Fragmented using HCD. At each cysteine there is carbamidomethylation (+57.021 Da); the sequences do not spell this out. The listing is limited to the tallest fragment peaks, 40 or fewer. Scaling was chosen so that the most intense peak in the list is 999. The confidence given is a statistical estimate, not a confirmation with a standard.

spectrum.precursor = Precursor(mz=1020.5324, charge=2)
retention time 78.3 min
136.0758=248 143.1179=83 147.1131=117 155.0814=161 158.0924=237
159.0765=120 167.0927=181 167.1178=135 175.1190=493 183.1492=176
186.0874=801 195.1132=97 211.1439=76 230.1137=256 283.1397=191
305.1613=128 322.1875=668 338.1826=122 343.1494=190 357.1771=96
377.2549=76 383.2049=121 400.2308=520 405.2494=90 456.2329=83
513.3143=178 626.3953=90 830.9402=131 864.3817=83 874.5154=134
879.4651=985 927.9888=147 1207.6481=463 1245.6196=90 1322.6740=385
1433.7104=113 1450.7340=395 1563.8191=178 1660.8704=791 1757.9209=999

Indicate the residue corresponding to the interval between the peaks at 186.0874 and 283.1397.
Difference 97.0523, in line with proline (P) (residue mass 97.0528).

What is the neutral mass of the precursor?
First m/z − 1.00728, then × 2: 2039.050 Da.

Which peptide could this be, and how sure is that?
GAGPPPIQDGEFTFLLPAGR
Confidence: 0.99

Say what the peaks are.
y16 (1757.9209) | y16++ (879.4651) | b3 (186.0874) | y15 (1660.8704) | y4 (400.2308) | y1 (175.1190) | y11 (1207.6481) | y13 (1450.7340) | y12 (1322.6740) | a3 (158.0924) | b4 (283.1397) | y14 (1563.8191) | y5 (513.3143) | int. PI-CO (183.1492) | int. GP (155.0814) | y17++ (927.9888) | int. PP-CO (167.1178) | y8 (874.5154) | y15++ (830.9402) | y4-NH3 (383.2049) | y13-NH3 (1433.7104) | int. PP (195.1132) | int. IQD (357.1771) | y6 (626.3953) | int. PPPI (405.2494) | int. PI (211.1439)

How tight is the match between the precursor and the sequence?
Theory gives m/z 1020.5311; the error is then +1.3 ppm.

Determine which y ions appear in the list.
y1, y4, y5, y6, y8, y11, y12, y13, y14, y15, y16 and y17.

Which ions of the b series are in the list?
b3 and b4.

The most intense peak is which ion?
The annotation at m/z 1757.9209 is y16, which stands for the last 16 residues (PPIQDGEFTFLLPAGR), charge 1+.